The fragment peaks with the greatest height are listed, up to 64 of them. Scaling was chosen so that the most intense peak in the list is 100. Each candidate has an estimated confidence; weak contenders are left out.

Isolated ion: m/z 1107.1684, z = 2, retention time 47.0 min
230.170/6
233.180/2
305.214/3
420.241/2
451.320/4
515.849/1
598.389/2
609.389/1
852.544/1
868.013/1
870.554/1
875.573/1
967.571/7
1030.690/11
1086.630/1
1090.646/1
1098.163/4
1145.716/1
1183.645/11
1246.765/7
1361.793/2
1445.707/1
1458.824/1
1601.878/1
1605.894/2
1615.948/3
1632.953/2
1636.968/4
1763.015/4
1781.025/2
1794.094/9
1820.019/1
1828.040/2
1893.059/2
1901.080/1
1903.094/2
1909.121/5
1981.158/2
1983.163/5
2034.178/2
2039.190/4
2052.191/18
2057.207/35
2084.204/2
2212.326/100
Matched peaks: 451.320 (y1 +K(+304.21)); 598.389 (y2 +F); 1030.690 (y3 +K(+304.21)); 1145.716 (y4 +D); 1246.765 (y5 +T); 1361.793 (y6 +D); 1794.094 (y7 +K(+304.21)); 420.241 (b1 +(+304.21)-D); 852.544 (b2 +K(+304.21)); 967.571 (b3 +D); 1183.645 (b5 +TD); 1615.948 (b6 +K(+304.21)); 1763.015 (b7 +F); 1098.163 (parent-18(2+)); 305.214 (intact tag)
Top hit: (+304.21)-DK(+304.21)DTDK(+304.21)FK(+304.21)
Conf.: confident
Theoretical neutral mass: 2212.3210 Da; Error: +0.6 ppm; Share of listed intensity explained: 25%; Organism: Rattus norvegicus

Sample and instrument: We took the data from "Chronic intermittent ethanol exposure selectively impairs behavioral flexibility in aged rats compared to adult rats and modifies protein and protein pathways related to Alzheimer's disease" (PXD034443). Sample organism: Rattus norvegicus. Conditions of this sample: material: hippocampus; time: young adult (8 weeks old at start); tmt mix: ethanol gavage and water gavage rats; fraction: 8. Protease used: trypsin. Which instrument? Q Exactive HF.